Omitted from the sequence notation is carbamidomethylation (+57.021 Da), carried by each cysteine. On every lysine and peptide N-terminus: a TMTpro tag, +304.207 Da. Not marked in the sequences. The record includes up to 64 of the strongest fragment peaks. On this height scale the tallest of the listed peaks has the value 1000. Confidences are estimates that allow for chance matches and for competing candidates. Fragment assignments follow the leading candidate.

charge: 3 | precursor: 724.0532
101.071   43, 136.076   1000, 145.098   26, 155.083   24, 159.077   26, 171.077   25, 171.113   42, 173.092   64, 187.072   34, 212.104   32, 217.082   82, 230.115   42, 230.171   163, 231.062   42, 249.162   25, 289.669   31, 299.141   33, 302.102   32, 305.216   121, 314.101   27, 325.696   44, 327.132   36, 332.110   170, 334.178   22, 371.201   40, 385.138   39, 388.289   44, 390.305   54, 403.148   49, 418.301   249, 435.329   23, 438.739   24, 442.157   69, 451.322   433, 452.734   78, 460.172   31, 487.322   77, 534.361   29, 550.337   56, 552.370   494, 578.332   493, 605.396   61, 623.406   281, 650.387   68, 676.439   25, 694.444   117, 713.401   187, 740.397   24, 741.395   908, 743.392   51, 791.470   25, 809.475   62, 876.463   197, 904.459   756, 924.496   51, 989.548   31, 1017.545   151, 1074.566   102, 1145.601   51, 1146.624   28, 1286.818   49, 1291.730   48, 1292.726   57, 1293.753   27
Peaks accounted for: 451.322 -> y1+ +K, 552.370 -> y2+ +T, 623.406 -> y3+ +A, 694.444 -> y4+ +A, 809.475 -> y5+ +D, 924.496 -> y6+ +D, 418.301 -> b1+ +L, 578.332 -> b2+ +C, 741.395 -> b3+ +Y, 904.459 -> b4+ +Y, 1017.545 -> b5+ +I, 1074.566 -> b6+ +G, 1145.601 -> b7+ +A, 534.361 -> y2-H2O+, 605.396 -> y3-H2O+, 676.439 -> y4-H2O+, 390.305 -> a1+, 550.337 -> a2+, 713.401 -> a3+, 876.463 -> a4+, 989.548 -> a5+, 145.098 -> int. AT-CO, 155.083 -> int. AT-H2O, 159.077 -> int. DA-CO, 171.113 -> int. IG, 173.092 -> int. AT, 187.072 -> int. DA, 212.104 -> int. GAT-H2O, 217.082 -> int. TD, 230.115 -> int. GAT, 231.062 -> int. DD, 302.102 -> int. DDA, 314.101 -> int. TDD-H2O, 332.110 -> int. TDD, 334.178 -> int. YIG, 403.148 -> int. ATDD, 136.076 -> Y immonium, 305.216 -> tag ion
Suggested sequence: LCYYIGATDDAATK [99%]
PTMs: only the fixed ones; Chemical formula: C84[13C]14H154N18[15N]4O30S; Mass error: +4.8 ppm; Bond coverage: 13 of 13; Taxon: Mus musculus; Measured neutral mass: 2169.138 Da; Stretches of unproven order: none

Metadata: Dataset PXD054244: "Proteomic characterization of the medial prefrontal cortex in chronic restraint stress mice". Species of origin: Mus musculus. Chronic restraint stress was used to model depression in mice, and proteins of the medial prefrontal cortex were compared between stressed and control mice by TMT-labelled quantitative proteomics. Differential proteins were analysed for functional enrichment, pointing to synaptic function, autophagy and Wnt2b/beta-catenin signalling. Proteolytic enzyme: trypsin. Run on Orbitrap Fusion Lumos.